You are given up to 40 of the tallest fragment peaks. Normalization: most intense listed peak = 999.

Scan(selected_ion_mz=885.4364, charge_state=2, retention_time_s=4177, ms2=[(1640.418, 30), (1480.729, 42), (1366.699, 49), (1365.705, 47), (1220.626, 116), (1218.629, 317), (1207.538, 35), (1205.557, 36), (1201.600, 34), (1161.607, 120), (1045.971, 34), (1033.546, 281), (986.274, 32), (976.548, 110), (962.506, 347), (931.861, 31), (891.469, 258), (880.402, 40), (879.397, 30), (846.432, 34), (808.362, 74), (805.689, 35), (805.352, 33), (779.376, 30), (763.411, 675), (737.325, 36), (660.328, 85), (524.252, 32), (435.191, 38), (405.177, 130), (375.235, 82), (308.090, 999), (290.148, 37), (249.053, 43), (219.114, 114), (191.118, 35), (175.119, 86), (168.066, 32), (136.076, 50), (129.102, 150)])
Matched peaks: y1+ at 175.119, y3+ at 375.235, y6+ at 763.411, y7+ at 891.469, y8+ at 962.506, y9+ at 1033.546, y10+ at 1161.607, y11+ at 1218.629, y12+ at 1365.705, y13+ at 1480.729, b2+ at 219.114, b3+ at 290.148, b4+ at 405.177, b7+ at 737.325, b8+ at 808.362, b9+ at 879.397, y11-NH3+ at 1201.600, a2+ at 191.118, immonium Y at 136.076, y12+ isotope at 1366.699
Match: FAADFGQAAQPQYTVR
Probability: 99%
PTMs: none
Elemental formula: C80H116N22O24
Theoretical neutral mass: 1768.8533 Da
Share of listed intensity explained: 59%
Bond coverage: 11 of 15
Source protein: Putative mucin-2 (A0A4D5RPE5)
Observed mass: 1768.858 Da

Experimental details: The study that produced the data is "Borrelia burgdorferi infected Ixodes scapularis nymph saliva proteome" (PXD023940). Recorded for this sample: organism: Ixodes scapularis; material: saliva. Proteolysis: trypsin. These spectra were measured on Q Exactive.